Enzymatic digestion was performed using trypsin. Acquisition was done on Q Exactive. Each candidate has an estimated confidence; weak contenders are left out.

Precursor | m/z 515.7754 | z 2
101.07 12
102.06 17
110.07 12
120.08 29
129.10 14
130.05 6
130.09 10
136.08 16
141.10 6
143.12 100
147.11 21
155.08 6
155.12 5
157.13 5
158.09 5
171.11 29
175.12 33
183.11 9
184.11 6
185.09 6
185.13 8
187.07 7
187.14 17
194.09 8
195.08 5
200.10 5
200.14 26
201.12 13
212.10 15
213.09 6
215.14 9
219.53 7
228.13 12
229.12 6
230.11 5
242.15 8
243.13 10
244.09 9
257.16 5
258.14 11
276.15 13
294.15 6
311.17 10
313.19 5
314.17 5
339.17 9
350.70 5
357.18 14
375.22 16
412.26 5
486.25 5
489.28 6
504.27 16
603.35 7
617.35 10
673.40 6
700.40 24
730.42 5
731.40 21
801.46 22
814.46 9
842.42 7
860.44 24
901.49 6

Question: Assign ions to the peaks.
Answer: 147.11 (y1); 276.15 (y2); 375.22 (y3); 504.27 (y4); 617.35 (y5); 731.40 (y6); 860.44 (y7); 171.11 (b2); 129.10 (y1-H2O); 130.09 (y1-NH3); 258.14 (y2-H2O); 486.25 (y4-H2O); 842.42 (y7-H2O); 143.12 (a2); 339.17 (internal LEN-H2O); 357.18 (internal LEN); 102.06 (imm E)

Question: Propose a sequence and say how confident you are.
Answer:
1. GLENIEVEK | very strong

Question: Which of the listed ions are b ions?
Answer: b2.